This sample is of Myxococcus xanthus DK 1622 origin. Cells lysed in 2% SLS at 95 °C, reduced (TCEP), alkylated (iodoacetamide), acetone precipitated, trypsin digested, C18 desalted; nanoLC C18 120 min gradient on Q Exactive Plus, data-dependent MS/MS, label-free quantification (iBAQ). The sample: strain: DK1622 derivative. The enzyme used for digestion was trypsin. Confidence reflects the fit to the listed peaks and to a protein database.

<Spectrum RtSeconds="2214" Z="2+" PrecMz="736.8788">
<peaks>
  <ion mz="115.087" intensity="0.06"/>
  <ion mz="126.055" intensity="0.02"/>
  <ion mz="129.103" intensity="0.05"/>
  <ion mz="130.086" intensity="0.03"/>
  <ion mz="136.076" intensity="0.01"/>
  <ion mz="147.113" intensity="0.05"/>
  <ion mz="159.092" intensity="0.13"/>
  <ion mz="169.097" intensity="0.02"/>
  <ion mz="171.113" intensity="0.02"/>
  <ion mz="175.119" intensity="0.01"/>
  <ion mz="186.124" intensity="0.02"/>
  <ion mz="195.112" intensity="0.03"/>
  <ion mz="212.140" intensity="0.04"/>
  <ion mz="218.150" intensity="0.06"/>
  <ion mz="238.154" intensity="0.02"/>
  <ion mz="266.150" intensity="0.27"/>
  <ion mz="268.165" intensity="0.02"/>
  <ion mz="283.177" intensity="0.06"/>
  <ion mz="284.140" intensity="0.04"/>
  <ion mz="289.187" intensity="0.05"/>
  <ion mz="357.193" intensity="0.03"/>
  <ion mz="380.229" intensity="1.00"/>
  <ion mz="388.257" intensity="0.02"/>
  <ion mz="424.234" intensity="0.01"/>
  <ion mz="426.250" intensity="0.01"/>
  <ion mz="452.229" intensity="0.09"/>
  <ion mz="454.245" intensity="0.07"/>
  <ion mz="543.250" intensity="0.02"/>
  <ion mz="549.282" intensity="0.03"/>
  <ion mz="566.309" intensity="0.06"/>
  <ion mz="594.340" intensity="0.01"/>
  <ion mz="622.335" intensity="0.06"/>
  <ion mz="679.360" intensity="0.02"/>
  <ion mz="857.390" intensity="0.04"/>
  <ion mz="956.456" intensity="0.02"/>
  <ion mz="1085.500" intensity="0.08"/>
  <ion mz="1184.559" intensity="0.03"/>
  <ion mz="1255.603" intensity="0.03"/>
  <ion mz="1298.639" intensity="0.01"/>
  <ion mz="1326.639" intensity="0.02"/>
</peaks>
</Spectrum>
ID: DRGWGIGDVEVAAK
Confidence: 99%
Modified residues: none | Monoisotopic mass: 1471.7419 Da | Precursor error: +0.8 ppm | Explained intensity: 26% | Bonds covered: 7 of 13 | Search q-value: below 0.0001 | Order not shown by the fragments: R2-D8
Peak assignments: 129.103 -> y1-H2O, 130.086 -> y1-NH3, 147.113 -> y1, 159.092 -> Imm-W, 218.150 -> y2, 289.187 -> y3, 357.193 -> y7-H2O(2+), 388.257 -> y4, 543.250 -> b10(2+), 679.360 -> y13(2+), 857.390 -> b8, 956.456 -> b9, 1085.500 -> b10, 1184.559 -> b11, 1255.603 -> b12, 1298.639 -> a13, 1326.639 -> b13